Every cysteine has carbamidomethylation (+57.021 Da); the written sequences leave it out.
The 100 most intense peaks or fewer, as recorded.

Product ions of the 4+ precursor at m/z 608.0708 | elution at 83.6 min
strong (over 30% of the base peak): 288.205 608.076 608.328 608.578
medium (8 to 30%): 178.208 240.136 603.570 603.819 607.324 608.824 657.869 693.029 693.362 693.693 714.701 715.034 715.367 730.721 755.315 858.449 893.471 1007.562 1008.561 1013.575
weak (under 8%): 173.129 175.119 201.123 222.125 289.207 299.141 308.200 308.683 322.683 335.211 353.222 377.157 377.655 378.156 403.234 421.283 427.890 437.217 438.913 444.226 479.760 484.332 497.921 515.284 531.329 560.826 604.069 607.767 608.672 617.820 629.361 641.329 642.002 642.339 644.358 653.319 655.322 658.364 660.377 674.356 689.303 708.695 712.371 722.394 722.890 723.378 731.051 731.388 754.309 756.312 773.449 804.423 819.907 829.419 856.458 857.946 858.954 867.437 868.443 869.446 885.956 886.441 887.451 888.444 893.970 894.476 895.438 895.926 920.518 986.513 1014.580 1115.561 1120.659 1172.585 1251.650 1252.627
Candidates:
1) (-17.03)-QKLGPHAGDVEGHLSFLEKDLR (99%)
Modifications: cyclisation to pyroglutamate on the N-terminus; Molecular formula: C108H169N31O33; Theoretical neutral mass: 2428.2499 Da; Bond coverage: 17 of 21; Observed mass: 2428.254 Da; Order not fixed by the main ion series: Q1-K2, G4-H6, G8-D9
Ions assigned: 173.129 = int. LS-CO; 175.119 = y1; 201.123 = int. LS; 222.125 = b2-H2O; 240.136 = b2; 288.205 = y2; 289.207 = y2 13C; 322.683 = b6++; 335.211 = b3-H2O; 353.222 = b3; 403.234 = y3; 437.217 = b13+++; 438.913 = y11+++; 444.226 = b9++; 531.329 = y4; 560.826 = y9++; 603.570 = parent-H2O++++; 603.819 = parent-NH3++++; 604.069 = parent-NH3++++ 13C; 608.076 = parent++++; 608.328 = parent++++ 13C; 608.578 = parent++++ 13C2; 608.824 = parent++++ 13C3; 629.361 = y10++; 644.358 = b6; 655.322 = b13++; 657.869 = y11++; 660.377 = y5; 693.029 = y19+++; 693.362 = y19+++ 13C; 693.693 = y19+++ 13C2; 714.701 = b20+++; 715.034 = b20+++ 13C; 715.367 = b20+++ 13C2; 722.394 = y12++; 722.890 = y12++ 13C; 730.721 = y20+++; 731.051 = y20+++ 13C; 731.388 = y20+++ 13C2; 773.449 = y6; 819.907 = b16-H2O++; 857.946 = y15++; 858.449 = y15++ 13C; 858.954 = y15++ 13C2; 887.451 = b9; 893.471 = y16++; 893.970 = y16++ 13C; 894.476 = y16++ 13C2; 920.518 = y7; 986.513 = b10; 1007.562 = y8; 1008.561 = y8 13C; 1115.561 = b11; 1120.659 = y9; 1172.585 = b12

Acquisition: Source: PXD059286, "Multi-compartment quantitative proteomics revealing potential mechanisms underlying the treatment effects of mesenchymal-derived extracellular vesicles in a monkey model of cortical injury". organism=Macaca mulatta. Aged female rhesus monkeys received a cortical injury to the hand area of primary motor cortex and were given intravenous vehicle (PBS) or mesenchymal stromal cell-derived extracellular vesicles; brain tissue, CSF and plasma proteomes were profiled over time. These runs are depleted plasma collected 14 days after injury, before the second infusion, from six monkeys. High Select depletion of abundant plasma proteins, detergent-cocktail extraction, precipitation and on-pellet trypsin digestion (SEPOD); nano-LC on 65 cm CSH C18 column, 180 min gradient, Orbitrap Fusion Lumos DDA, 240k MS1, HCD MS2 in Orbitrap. Sample conditions: material: depleted plasma; health: cortical injury of primary motor cortex; time: 14 days after injury (before second infusion). For digestion, trypsin was used. Instrument: Orbitrap Fusion Lumos; fragmentation: HCD.